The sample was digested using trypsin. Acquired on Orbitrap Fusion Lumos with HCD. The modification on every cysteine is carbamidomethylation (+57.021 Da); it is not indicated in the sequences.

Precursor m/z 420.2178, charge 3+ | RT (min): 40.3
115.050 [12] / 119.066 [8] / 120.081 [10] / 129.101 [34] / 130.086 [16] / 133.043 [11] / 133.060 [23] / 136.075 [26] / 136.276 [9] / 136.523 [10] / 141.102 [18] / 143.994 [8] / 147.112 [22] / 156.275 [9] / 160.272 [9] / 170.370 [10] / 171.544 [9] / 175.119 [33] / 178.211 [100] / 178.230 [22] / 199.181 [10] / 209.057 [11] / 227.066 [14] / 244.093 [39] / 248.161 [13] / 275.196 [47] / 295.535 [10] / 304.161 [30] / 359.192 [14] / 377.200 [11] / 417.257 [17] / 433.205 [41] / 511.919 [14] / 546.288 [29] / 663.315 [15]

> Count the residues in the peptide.
9 residues in total.

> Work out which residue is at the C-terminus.
R (arginine).

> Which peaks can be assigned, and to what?
ion	m/z
y1 +R	175.12
y2 +E	304.16
y3 +E	433.21
y4 +L	546.29
b2 +DQ	244.09
b2-NH3	227.07

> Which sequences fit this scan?
DQVQK(+114.04)LEER (confidence 99%)

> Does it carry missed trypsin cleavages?
No site was missed.

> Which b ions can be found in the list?
b2.